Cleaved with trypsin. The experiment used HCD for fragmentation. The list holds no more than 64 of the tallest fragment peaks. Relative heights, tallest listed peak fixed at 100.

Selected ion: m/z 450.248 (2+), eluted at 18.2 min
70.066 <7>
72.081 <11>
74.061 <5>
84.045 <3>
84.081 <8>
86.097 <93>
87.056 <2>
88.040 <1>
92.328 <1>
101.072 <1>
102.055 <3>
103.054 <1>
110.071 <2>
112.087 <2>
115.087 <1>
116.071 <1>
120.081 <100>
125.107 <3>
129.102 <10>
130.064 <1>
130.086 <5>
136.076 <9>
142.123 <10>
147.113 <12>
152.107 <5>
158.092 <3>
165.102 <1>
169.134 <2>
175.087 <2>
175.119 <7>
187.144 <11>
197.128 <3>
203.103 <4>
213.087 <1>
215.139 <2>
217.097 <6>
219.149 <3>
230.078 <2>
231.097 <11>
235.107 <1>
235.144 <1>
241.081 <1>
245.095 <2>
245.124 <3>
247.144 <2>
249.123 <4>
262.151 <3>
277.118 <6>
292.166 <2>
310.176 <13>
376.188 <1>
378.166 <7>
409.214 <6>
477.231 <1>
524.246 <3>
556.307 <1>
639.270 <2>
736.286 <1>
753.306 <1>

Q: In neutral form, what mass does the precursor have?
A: Neutral mass = 2 × (m/z − 1.00728) = 898.481 Da.

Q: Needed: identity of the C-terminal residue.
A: The residue is lysine (K).

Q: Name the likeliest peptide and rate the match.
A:
  LTEFVYK (prob. 0.85)

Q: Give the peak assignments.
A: 120.081 (immonium F), 86.097 (immonium L/I), 310.176 (y2), 147.113 (y1), 231.097 (internal TE), 187.144 (a2), 72.081 (immonium V), 129.102 (y1-H2O), 136.076 (immonium Y), 84.081 (immonium K-NH3), 378.166 (internal TEF), 277.118 (internal EF), 130.086 (y1-NH3), 74.061 (immonium T), 249.123 (internal EF-CO), 203.103 (internal TE-CO), 197.128 (b2-H2O), 84.045 (immonium E-H2O), 219.149 (internal FV-CO), 102.055 (immonium E), 215.139 (b2), 247.144 (internal FV), 292.166 (y2-H2O), 213.087 (internal TE-H2O), 556.307 (y4), 376.188 (internal EFV), 477.231 (internal TEFV)

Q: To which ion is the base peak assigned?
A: mz=120.081; ion=immonium F; description=the immonium ion of phenylalanine

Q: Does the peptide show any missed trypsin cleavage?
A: Missed cleavages: none.